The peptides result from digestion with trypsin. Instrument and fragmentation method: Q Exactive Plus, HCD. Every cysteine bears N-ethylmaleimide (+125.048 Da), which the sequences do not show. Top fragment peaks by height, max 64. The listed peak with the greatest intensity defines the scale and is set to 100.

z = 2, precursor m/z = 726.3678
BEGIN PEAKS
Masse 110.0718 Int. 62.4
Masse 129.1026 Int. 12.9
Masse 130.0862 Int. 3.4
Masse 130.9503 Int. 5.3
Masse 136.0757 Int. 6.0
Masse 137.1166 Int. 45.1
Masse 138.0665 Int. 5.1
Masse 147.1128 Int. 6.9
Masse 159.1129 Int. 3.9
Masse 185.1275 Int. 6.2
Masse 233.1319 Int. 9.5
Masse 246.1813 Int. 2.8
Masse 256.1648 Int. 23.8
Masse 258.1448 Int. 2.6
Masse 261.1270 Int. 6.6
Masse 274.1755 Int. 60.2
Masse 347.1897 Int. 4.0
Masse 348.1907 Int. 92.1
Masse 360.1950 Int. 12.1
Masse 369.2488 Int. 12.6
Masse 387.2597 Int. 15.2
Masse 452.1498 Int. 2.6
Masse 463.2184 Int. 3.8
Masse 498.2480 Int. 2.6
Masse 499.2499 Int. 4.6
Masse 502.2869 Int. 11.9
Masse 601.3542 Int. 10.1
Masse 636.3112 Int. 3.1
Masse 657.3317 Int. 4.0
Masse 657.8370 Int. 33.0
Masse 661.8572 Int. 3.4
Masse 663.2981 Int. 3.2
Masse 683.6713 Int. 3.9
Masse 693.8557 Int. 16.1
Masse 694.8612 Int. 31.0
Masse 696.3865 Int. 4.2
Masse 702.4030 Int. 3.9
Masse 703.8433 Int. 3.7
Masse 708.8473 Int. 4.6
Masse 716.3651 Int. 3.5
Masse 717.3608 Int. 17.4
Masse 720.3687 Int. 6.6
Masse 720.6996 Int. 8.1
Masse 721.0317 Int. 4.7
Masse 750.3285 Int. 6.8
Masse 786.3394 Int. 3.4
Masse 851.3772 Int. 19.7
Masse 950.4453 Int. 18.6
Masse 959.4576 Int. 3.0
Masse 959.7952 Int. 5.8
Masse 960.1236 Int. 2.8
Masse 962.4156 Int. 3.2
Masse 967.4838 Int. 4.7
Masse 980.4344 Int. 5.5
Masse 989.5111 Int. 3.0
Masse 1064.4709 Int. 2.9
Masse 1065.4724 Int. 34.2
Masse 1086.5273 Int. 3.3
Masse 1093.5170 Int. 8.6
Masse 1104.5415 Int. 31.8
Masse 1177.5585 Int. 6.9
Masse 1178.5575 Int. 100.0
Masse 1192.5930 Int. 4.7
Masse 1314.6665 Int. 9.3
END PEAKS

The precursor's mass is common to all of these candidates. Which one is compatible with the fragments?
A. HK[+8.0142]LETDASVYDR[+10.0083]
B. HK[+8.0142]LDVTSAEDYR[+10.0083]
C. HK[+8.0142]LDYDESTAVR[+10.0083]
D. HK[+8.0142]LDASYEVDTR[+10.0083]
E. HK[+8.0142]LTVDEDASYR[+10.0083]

Answer: B
Series b and y, matched ions: 10 for A, 18 for B, 9 for C, 9 for D and 11 for E.

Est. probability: 99%
Peak annotations:
m/z 110.07: imm(H)
m/z 136.08: imm(Y)
m/z 185.13: y1
m/z 246.18: a2
m/z 256.16: b2-H2O
m/z 274.18: b2
m/z 348.19: y2
m/z 369.25: b3-H2O
m/z 387.26: b3
m/z 463.22: y3
m/z 502.29: b4
m/z 601.35: b5
m/z 657.84: y11++
m/z 663.30: y5
m/z 702.40: b6
m/z 717.36: precursor-H2O++
m/z 750.33: y6
m/z 851.38: y7
m/z 950.45: y8
m/z 989.51: b9
m/z 1065.47: y9
m/z 1086.53: b10-H2O
m/z 1104.54: b10
m/z 1178.56: y10
m/z 1314.67: y11